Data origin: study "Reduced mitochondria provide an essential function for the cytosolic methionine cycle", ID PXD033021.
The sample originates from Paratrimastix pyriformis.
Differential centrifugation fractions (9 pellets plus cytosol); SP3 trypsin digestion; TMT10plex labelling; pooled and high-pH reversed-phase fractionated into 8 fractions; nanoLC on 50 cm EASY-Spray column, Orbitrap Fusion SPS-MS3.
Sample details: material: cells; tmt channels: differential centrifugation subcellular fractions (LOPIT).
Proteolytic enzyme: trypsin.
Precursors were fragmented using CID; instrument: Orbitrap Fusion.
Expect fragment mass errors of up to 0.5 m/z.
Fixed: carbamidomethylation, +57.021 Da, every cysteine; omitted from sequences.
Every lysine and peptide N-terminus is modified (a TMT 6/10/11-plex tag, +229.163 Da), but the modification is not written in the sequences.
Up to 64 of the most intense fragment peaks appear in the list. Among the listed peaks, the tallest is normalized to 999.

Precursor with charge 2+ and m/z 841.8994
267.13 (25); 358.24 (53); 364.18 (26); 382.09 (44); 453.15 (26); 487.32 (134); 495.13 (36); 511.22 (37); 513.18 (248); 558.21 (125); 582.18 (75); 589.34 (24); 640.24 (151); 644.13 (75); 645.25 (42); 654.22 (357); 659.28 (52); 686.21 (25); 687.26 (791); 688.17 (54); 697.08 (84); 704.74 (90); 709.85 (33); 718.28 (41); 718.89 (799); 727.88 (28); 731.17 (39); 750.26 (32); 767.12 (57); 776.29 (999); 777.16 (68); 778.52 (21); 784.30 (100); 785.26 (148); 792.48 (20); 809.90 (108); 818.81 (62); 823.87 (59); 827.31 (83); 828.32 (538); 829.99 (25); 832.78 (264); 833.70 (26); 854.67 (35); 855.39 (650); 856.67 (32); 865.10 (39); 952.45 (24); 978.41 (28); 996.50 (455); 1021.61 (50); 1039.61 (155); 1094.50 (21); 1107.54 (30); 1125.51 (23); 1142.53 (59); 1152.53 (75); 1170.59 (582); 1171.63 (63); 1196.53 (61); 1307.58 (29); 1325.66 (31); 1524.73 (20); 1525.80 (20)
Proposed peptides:
* QEAEPAPSMHEDL | firm
PTMs: only the fixed ones | Molecular formula: C68[13C]4H112N17[15N]O26S | Monoisotopic mass: 1681.7820 Da | Precursor error: +1.3 ppm | Matched intensity: 82% | Bonds covered: 11 of 12 | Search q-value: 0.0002 | Protein: Endoplasmin (PAPYR_2601, A0ABQ8UPP2) | Location: 694-706
Matched peaks:
* 513.18 = y4
* 644.13 = y5
* 731.17 = y6
* 828.32 = y7
* 996.50 = y9
* 1125.51 = y10
* 1196.53 = y11
* 1325.66 = y12
* 487.32 = b2
* 558.21 = b3
* 687.26 = b4
* 784.30 = b5
* 855.39 = b6
* 952.45 = b7
* 1039.61 = b8
* 1170.59 = b9
* 718.89 = b11 2+
* 776.29 = b12 2+
* 495.13 = y4-H2O
* 978.41 = y9-H2O
* 1107.54 = y10-H2O
* 1021.61 = b8-H2O
* 1152.53 = b9-H2O
* 659.28 = a4
* 827.31 = a6
* 1142.53 = a9
* 654.22 = b10 2+ or y12-H2O 2+
* 832.78 = p-H2O 2+
* 645.25 = y5 13C
* 688.17 = b4 13C
* 1171.63 = b9 13C